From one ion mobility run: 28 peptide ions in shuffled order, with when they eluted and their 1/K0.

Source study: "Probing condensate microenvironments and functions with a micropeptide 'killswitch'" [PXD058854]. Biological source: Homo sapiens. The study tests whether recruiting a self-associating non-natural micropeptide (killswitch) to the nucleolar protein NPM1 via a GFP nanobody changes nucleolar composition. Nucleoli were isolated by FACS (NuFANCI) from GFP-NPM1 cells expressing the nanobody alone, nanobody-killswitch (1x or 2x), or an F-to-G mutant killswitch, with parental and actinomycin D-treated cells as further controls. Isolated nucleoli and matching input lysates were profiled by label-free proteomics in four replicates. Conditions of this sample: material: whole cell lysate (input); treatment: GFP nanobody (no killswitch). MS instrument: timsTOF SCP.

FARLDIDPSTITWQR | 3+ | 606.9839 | 43.4 min | 0.812
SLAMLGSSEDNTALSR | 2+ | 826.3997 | 34.2 min | 1.069
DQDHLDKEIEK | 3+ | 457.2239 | 13.9 min | 0.746
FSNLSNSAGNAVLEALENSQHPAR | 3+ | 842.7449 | 50.8 min | 1.092
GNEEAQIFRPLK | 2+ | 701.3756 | 30.3 min | 1.018
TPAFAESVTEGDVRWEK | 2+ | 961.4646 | 35.3 min | 1.211
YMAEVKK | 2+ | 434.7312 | 11.6 min | 0.775
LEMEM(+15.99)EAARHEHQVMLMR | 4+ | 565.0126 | 30.8 min | 0.881
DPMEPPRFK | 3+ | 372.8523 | 23.3 min | 0.710
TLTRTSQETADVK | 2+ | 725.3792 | 12.7 min | 1.019
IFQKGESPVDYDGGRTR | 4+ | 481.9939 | 20.1 min | 0.812
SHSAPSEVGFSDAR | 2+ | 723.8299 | 17.9 min | 1.004
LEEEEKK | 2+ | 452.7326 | 14.6 min | 0.787
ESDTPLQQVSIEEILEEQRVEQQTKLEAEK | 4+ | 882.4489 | 46.3 min | 1.041
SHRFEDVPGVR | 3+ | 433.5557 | 18.2 min | 0.776
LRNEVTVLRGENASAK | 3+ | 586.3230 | 18.6 min | 0.910
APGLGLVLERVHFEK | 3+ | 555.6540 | 42.8 min | 0.798
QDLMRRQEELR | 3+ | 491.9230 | 16.3 min | 0.782
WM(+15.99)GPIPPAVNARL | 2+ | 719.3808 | 43.0 min | 1.007
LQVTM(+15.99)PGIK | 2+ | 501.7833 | 35.3 min | 0.821
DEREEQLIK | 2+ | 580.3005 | 17.4 min | 0.919
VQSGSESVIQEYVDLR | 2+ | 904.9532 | 42.9 min | 1.124
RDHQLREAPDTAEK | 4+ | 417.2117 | 11.2 min | 0.761
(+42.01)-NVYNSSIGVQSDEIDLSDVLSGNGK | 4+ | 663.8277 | 44.1 min | 0.957
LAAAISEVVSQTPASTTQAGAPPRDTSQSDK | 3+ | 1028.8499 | 34.8 min | 1.105
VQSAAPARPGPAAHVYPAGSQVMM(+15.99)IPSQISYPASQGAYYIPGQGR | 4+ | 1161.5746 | 44.0 min | 1.030
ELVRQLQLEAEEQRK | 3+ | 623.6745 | 28.2 min | 0.891
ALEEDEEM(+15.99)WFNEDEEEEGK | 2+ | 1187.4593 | 36.6 min | 1.229